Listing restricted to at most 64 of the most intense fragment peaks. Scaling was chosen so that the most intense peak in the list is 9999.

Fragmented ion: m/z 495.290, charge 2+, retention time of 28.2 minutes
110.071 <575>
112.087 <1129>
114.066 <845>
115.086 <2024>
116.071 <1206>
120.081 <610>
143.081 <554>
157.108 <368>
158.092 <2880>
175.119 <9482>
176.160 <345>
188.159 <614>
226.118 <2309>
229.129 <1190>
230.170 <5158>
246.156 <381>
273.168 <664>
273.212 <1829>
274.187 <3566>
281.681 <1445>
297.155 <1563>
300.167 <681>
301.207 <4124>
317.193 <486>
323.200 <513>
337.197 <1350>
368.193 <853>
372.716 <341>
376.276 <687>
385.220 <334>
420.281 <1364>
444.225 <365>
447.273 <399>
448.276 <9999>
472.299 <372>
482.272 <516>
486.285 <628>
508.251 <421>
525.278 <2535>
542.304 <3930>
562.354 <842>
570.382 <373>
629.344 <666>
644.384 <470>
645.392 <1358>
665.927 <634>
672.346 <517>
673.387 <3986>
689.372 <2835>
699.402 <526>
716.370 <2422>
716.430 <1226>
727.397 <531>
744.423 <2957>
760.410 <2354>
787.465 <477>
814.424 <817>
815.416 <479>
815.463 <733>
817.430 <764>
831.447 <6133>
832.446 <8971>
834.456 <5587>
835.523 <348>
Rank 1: [+229.1629]-AFPQAAR
Match probability: 99%
Share of listed intensity explained: 60%
Cleavages seen: 5 of 6
Protein match: Mpv17-like protein (Mpv17l, Q99MS3)
Protein positions: 7-13
Neutral mass: 988.565 Da
Fragment annotation:
110.071 <575> (?)
112.087 <1129> (imm(R-NH3))
114.066 <845> (?)
115.086 <2024> (int AA-CO)
116.071 <1206> (?)
120.081 <610> (imm(F))
143.081 <554> (int AA)
157.108 <368> (y1-H2O)
158.092 <2880> (y1-NH3)
175.119 <9482> (y1)
176.160 <345> (?)
188.159 <614> (?)
226.118 <2309> (int PQ)
229.129 <1190> (y2-NH3)
230.170 <5158> (whole tag)
246.156 <381> (y2)
273.168 <664> (?)
273.212 <1829> (a1)
274.187 <3566> (?)
281.681 <1445> (?)
297.155 <1563> (int PQA)
300.167 <681> (y3-NH3)
301.207 <4124> (b1)
317.193 <486> (y3)
323.200 <513> (?)
337.197 <1350> (?)
368.193 <853> (int PQAA)
372.716 <341> (?)
376.276 <687> (?)
385.220 <334> (?)
420.281 <1364> (a2)
444.225 <365> (int FPQA)
447.273 <399> (?)
448.276 <9999> (b2)
472.299 <372> (?)
482.272 <516> (?)
486.285 <628> (parent-H2O^2)
508.251 <421> (?)
525.278 <2535> (y5-NH3)
542.304 <3930> (y5)
562.354 <842> (?)
570.382 <373> (?)
629.344 <666> (?)
644.384 <470> (?)
645.392 <1358> (a4)
665.927 <634> (?)
672.346 <517> (y6-NH3)
673.387 <3986> (b4)
689.372 <2835> (y6)
699.402 <526> (?)
716.370 <2422> (?)
716.430 <1226> (a5)
727.397 <531> (b5-NH3)
744.423 <2957> (b5)
760.410 <2354> (?)
787.465 <477> (a6)
814.424 <817> (?)
815.416 <479> (?)
815.463 <733> (b6)
817.430 <764> (?)
831.447 <6133> (?)
832.446 <8971> (?)
834.456 <5587> (?)
835.523 <348> (?)

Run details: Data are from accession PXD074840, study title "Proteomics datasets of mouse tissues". Sample source (organism): Mus musculus. The digestion used trypsin. Mass spectrometer Orbitrap Exploris 240, fragmentation HCD.